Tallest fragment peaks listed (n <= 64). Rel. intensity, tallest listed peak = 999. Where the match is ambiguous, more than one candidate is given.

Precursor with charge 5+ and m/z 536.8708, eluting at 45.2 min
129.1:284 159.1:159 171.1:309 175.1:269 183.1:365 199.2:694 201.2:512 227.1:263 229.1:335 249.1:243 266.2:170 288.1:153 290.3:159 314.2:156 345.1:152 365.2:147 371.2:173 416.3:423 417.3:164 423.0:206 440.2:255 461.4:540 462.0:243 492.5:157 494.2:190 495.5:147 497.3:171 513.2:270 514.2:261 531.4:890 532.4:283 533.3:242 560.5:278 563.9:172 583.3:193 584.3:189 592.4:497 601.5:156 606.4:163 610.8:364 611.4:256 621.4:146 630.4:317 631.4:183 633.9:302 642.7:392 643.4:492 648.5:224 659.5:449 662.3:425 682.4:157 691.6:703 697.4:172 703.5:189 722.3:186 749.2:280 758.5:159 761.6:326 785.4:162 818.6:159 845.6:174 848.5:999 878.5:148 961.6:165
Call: VQHELDEAEERADIAESQVN(deam)KLR - strong
Calculated mass: 2679.3100 Da | Matched intensity: 27% | Precursor neutral mass: 2679.318 Da
Peak identities: y4 (531.4) | y3 (416.3) | b3++ (183.1) | y16+++ (610.8) | b13++ (761.6) | y5 (630.4) | y4 iso1 (532.4) | y1 (175.1) | b8++ (462.0) | b4 (494.2) | b6 (722.3) | y7 (845.6) | y4++ (266.2) | y3 iso1 (417.3) | y6 (758.5) | b14++ or y21+++ (818.6) | y2 (288.1) | b3 (365.2)

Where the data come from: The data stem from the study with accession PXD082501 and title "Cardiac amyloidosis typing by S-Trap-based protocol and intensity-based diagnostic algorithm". Sample species: Homo sapiens. Experimental condition: material: endomyocardial biopsy, amyloid-rich microdissected area; clinical group: cardiac amyloidosis; extract: S-Trap tryptic digest. The digest was prepared with trypsin. The fragmentation method was HCD, and the measurements were made on Orbitrap Fusion. Fragment tolerance: 0.5 m/z.